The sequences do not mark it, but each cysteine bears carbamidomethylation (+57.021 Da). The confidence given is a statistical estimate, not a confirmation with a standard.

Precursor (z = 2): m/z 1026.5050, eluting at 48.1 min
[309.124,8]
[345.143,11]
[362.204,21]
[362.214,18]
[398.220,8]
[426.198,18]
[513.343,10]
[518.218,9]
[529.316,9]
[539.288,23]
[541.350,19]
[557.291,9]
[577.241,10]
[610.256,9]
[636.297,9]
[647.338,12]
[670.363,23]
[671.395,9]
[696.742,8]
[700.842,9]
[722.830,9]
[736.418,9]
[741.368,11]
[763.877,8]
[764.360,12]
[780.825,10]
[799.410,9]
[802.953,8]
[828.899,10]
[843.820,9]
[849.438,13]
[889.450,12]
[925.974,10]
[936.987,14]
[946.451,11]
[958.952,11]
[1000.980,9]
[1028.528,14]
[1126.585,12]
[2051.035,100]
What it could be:
- EQSVINQQYLMNELQSK - 0.90
Formula: C87H142N24O31S | Monoisotopic mass: 2050.9994 Da | Share of listed intensity explained: 18% | Cleavages seen: 4 of 16 | Precursor neutral mass: 2050.995 Da | Order not fixed by the main ion series: E1-S3, V4-I5, N6-Q7, Q8-L14, Q15-K17
Fragment assignments:
y3+ 362.204
b3+ 345.143
b5+ 557.291
b7+ 799.410
y15-NH3++ 889.450
b4-H2O+ 426.198
b5-H2O+ 539.288

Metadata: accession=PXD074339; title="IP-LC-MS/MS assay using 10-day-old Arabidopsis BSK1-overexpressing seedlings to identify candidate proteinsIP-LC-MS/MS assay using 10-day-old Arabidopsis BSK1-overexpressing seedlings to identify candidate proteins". The sample derives from Arabidopsis thaliana. The study seeks proteins that interact with the kinase BSK1 in Arabidopsis. Experimental condition: material: seedlings; time: 10 days; extract: anti-GFP immunoprecipitation. The peptides result from digestion with trypsin. How were the spectra acquired? On timsTOF Pro, using CID.